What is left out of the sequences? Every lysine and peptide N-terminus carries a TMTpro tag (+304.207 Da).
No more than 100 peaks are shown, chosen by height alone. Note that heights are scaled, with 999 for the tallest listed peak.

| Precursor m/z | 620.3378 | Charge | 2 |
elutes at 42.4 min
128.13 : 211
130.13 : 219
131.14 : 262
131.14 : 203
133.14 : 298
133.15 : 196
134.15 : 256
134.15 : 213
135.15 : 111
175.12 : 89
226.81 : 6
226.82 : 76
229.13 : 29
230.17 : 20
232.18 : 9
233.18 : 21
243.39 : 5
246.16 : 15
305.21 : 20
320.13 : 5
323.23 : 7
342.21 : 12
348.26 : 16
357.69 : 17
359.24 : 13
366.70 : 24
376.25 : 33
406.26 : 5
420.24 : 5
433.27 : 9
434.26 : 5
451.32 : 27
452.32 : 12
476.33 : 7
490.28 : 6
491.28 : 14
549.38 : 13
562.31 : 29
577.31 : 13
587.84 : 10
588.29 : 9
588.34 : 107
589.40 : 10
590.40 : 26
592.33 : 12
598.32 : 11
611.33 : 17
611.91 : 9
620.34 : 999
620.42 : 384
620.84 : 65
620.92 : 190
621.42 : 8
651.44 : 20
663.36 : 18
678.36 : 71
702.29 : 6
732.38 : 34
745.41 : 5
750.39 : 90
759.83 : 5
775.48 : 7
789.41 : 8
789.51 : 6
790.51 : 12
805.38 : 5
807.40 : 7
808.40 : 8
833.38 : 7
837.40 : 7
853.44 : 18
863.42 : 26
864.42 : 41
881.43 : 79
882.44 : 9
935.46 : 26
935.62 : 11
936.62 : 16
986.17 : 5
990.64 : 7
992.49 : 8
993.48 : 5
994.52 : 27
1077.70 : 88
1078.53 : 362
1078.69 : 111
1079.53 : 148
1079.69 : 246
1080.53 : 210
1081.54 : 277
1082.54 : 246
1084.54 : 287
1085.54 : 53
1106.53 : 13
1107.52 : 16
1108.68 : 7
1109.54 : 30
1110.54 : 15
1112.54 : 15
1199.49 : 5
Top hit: AGQ[+0.9840]TSMIAR
Match confidence: very high
Other possibilities: none close
Mods: deamidation on Q3
Molecular formula: C45[13C]7H91N13[15N]2O17S
Precursor error: -0.3 ppm
Intensity explained: 53%
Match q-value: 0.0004
Neutral mass: 1238.661 Da
Order not shown by the fragments: none
Peak assignments: 128.13 reporter ion; 130.13 reporter ion; 131.14 reporter ion; 131.14 reporter ion; 133.14 reporter ion; 133.15 reporter ion; 134.15 reporter ion; 134.15 reporter ion; 135.15 reporter ion; 175.12 y1; 229.13 y2-NH3; 246.16 y2; 305.21 cleaved tag; 320.13 TSM internal; 342.21 y3-NH3; 348.26 a1; 359.24 y3; 376.25 b1; 433.27 b2; 490.28 y4; 562.31 b3; 577.31 y5; 611.33 parent-H2O++; 620.34 parent++; 620.84 parent++ isotope; 663.36 b4; 678.36 y6; 732.38 b5-H2O; 750.39 b5; 807.40 y7; 853.44 a6; 863.42 b6-H2O; 864.42 y8; 881.43 b6; 882.44 b6 isotope; 994.52 b7

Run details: Proteins were subjected to digestion with trypsin. Spectra were acquired on Orbitrap Fusion Lumos.